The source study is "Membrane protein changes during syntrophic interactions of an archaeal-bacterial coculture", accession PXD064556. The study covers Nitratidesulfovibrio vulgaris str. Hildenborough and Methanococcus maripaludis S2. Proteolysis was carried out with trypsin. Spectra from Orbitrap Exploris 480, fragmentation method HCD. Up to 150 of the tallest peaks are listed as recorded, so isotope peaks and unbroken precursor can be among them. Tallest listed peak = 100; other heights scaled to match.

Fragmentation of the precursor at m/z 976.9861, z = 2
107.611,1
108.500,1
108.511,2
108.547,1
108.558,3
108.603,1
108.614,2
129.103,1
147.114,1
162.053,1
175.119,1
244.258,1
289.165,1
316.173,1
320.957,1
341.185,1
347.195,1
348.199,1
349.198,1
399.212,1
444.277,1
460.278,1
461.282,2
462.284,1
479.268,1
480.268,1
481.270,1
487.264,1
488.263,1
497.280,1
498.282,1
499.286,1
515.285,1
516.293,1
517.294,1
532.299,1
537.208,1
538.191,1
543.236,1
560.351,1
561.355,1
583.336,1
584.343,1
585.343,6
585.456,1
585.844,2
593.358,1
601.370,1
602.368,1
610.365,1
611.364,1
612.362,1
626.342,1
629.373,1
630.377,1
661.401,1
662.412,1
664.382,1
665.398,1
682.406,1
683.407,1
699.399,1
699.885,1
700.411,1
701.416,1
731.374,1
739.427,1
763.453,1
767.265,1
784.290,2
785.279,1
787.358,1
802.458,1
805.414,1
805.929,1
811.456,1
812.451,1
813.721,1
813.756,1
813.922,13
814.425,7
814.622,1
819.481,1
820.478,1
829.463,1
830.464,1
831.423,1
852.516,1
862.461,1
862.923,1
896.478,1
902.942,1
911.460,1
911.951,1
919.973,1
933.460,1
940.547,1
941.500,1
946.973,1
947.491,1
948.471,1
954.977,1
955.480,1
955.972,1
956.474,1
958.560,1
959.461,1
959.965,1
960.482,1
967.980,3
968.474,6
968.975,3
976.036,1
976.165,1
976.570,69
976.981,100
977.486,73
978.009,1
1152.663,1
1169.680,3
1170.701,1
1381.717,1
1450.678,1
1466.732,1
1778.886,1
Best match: GGPDGGNGGDGGSVILRPTNR, 90%
Modifications: none; Molecular formula: C78H129N29O30; Monoisotopic mass: 1951.9460 Da; Mass error: +6.0 ppm; Bond coverage: 8 of 20; Taxon: Nitratidesulfovibrio vulgaris; Precursor neutral mass: 1951.958 Da; Stretches of unproven order: P3-D4, G5-N7, G8-D10, G11-R17, P18-T19
Fragment assignments:
976.981  precursor^2
977.486  precursor^2 13C
813.922  y17^2
814.425  y17^2 13C
968.474  precursor-NH3^2
585.343  y11^2
968.975  precursor-NH3^2 13C
967.980  precursor-H2O^2
1169.680  y11
784.290  b10
585.844  y11^2 13C
487.264  y4
175.119  y1
919.973  y19^2
948.471  y20^2
739.427  y6-NH3
1152.663  y11-NH3
538.191  b7-NH3
862.923  y18-NH3^2
699.885  y14^2
1381.717  y14-NH3
805.414  y17-NH3^2
626.342  y5-NH3
488.263  y4 13C
911.460  y19-NH3^2
852.516  y7-NH3
767.265  b10-NH3
289.165  y2
537.208  b7-H2O